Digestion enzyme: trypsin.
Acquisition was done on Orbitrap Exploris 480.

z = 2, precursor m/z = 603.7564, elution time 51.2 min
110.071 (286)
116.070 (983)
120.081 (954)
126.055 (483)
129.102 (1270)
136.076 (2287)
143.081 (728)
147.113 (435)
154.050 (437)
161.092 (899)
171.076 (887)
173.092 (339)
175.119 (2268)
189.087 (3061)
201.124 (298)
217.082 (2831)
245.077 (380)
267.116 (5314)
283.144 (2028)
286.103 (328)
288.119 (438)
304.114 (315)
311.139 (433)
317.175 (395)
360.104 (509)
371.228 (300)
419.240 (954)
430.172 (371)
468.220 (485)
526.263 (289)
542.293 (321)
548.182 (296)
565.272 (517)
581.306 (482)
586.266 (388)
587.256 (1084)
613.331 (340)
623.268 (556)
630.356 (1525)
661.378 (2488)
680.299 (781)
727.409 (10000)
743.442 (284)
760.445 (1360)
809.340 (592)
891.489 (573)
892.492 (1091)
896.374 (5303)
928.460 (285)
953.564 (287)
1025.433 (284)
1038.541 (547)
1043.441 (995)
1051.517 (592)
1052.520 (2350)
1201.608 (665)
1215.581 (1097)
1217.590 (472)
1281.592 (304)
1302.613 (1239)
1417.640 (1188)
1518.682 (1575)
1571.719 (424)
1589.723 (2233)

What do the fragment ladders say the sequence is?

Precursor m/z 603.7564, charge 2+, neutral mass 1205.498 Da.

y series (read from the C-terminus; start 19.018, water plus a proton):
y1 175.119: +156.101 = R
y(n) 565.272: +390.153 = an unresolved gap
y(n) 680.299: +115.027 = D
y(n) 809.340: +129.041 = E
y(n) 896.374: +87.034 = S
y(n) 1043.441: +147.067 = F
From: last y ion; to: whole peptide (MH+); difference: 163.06 = Y

The steps fix YFSED[390.153 Da]R, where a mass stands for residues that they leave open.

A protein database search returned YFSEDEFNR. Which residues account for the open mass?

EFN weighs 390.154, for the gap of 390.153.
The whole peptide comes to 1205.499 Da, against 1205.498 measured.

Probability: 0.99
Fragment assignments: 120.081 is F immonium, 136.076 is Y immonium, 175.119 is y1, 311.139 is b2, 565.272 is y4, 680.299 is y5, 809.340 is y6, 896.374 is y7, 1025.433 is y8-H2O, 1043.441 is y8